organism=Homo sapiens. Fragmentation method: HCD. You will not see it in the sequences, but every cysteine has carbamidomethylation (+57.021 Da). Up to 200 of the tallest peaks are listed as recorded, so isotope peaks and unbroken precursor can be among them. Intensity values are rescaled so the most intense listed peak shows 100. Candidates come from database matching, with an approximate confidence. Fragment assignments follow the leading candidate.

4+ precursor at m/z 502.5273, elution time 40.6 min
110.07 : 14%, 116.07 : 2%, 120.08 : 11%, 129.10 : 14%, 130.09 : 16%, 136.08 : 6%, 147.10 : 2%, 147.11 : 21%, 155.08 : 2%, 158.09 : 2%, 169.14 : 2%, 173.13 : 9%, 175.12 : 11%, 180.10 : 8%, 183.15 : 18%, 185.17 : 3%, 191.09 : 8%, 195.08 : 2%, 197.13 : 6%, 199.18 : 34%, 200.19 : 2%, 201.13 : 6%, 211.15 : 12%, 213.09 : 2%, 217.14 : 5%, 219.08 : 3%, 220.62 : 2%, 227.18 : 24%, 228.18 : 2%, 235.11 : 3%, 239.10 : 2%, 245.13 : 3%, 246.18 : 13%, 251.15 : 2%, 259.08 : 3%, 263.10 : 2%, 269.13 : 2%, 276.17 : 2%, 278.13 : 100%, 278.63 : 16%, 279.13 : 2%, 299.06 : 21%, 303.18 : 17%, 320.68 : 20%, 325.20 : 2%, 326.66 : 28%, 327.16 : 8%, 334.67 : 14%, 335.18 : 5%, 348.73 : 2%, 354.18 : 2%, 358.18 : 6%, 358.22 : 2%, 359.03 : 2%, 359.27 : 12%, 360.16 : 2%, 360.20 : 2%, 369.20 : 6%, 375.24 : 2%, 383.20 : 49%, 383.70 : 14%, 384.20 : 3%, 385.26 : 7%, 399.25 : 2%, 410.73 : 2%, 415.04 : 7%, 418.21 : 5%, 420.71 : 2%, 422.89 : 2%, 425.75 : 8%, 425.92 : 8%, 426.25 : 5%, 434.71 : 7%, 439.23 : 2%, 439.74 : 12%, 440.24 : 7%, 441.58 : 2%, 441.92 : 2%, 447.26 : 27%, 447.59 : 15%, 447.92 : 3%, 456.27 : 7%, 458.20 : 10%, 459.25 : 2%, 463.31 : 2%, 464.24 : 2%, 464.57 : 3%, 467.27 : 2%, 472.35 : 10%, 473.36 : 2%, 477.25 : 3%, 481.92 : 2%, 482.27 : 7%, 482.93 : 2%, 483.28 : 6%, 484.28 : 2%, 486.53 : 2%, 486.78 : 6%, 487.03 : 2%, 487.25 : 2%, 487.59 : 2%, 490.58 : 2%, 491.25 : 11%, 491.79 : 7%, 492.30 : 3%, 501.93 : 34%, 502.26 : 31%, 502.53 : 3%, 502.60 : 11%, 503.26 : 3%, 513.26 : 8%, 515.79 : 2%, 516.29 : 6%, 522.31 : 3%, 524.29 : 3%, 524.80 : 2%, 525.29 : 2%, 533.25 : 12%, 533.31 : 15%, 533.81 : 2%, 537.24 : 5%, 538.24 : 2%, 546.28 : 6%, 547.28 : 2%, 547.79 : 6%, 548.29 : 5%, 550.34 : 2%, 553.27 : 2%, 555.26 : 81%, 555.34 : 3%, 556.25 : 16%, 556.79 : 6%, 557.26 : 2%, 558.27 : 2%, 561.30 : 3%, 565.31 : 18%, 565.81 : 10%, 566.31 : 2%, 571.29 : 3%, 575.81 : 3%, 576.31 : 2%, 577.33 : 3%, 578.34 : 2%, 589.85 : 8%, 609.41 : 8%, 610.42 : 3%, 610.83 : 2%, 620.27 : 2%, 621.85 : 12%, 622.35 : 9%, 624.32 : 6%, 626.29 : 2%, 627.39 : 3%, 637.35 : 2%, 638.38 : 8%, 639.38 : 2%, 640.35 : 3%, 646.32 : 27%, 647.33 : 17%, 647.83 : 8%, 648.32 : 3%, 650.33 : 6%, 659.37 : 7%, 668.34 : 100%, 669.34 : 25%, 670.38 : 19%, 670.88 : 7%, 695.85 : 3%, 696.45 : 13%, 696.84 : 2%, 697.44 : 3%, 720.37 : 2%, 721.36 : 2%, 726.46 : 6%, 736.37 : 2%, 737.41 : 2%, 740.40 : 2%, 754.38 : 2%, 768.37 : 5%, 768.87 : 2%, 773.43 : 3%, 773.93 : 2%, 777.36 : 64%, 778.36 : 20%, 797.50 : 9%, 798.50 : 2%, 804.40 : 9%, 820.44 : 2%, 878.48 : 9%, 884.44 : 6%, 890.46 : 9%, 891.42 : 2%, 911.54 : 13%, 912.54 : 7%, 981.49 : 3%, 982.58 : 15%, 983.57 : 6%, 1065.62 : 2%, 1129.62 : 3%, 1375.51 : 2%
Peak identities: y_1 = 147.11; y_2 = 246.18; y_3 = 359.27; y_4 = 472.35; y_5 = 609.41; y_6 = 696.45; y_6++ = 348.73; y_7 = 797.50; y_7++ = 399.25; y_8 = 911.54; y_8++ = 456.27; y_9 = 982.58; y_9++ = 491.79; y_10 = 1129.62; y_10++ = 565.31; y_11++ = 621.85; y_12++ = 670.38; y_12+++ = 447.26; y_17+++ = 637.35; b_3 = 325.20; b_4++ = 220.62; b_5 = 555.26; b_5++ = 278.13; b_6 = 668.34; b_6++ = 334.67; b_7++ = 383.20; b_8 = 878.48; b_8++ = 439.74; b_9++ = 513.26; b_14++ = 768.37; y_1-H2O = 129.10; y_1-NH3 = 130.09; y_9-NH3++ = 483.28; y_10-CH4SO = 1065.62; y_10-CH4SO++ = 533.31; y_10-NH3++ = 556.79; y_11-CH4SO++ = 589.85; y_12-CH4SO++ = 638.38; b_5-H2O = 537.24; b_5-NH3 = 538.24; b_5-H2O++ = 269.13; b_6-H2O = 650.33; a_6 = 640.35; precursor-CH4SO++++ = 486.53; LP-CO internal = 183.15; M(+15.99)A-CO internal = 191.09; IL-CO internal = 199.18; LP internal = 211.15; M(+15.99)A internal = 219.08; IL internal = 227.18; HI internal = 251.15; PLM(+15.99) internal = 358.18; TSHI internal = 439.23; ARDD internal = 458.20; HILV internal = 463.31; immonium H = 110.07; IL-CO internal 13C = 200.19; b_5++ 13C = 278.63; b_5++ 13C2 = 279.13; b_6++ 13C = 335.18; b_7++ 13C = 383.70; b_7++ 13C2 = 384.20; y_12+++ 13C = 447.59; y_12+++ 13C2 = 447.92; y_4 13C = 473.36; y_9++ 13C = 492.30; y_10-CH4SO++ 13C = 533.81; y_10++ 13C = 565.81; y_5 13C = 610.42; y_11++ 13C = 622.35; b_6 13C = 669.34; y_12++ 13C = 670.88; y_7 13C = 798.50; y_8 13C = 912.54
Sequences that fit:
- PARDDLPLM(+15.99)ANTSHILVK (prob. 99%)
PTMs: oxidation on M9
Calculated mass: 2006.0619 Da
Precursor mass error: +9.1 ppm
Protein: Aminopeptidase O (AOPEP, Q8N6M6)
Position in protein: 7-24
Residues the ladder does not order: A2-R3